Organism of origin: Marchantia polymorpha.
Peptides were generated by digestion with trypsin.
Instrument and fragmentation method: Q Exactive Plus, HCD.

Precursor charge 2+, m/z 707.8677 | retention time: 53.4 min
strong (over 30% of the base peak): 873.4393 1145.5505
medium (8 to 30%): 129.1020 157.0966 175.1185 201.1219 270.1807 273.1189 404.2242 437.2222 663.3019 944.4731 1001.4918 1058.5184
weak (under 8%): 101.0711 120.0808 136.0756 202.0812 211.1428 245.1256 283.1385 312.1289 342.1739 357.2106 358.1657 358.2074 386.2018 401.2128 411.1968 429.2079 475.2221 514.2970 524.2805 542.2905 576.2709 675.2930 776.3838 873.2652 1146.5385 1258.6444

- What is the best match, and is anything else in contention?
  GVLSGGAPLSGDTQR
Estimated confidence: high, 99%

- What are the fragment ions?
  {"y1": 175.1185, "y3": 404.2242, "y5": 576.2709, "y6": 663.3019, "y7": 776.3838, "y8": 873.4393, "y8 2+": 437.2222, "y9": 944.4731, "y10": 1001.4918, "y11": 1058.5184, "y12": 1145.5505, "y13": 1258.6444, "b2": 157.0966, "b3": 270.1807, "b4": 357.2106, "b7": 542.2905, "b7-H2O": 524.2805, "a2": 129.1020, "a7": 514.2970, "LS internal": 201.1219, "SGG internal": 202.0812, "PL internal": 211.1428, "SGGA internal": 273.1189, "GGAP internal": 283.1385, "imm. Q": 101.0711}

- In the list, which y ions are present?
  y1, y3, y5, y6, y7, y8, y9, y10, y11, y12 and y13.

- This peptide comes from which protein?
  AMP-dependent synthetase/ligase domain-containing protein (AXG93_4689s1420, A0A176WMJ8), residues 568 to 582; it is shared, with other genes numbering 1.

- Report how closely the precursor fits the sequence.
  A theoretical m/z of 707.8679 puts the error at -0.3 ppm.

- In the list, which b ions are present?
  b2, b3, b4 and b7.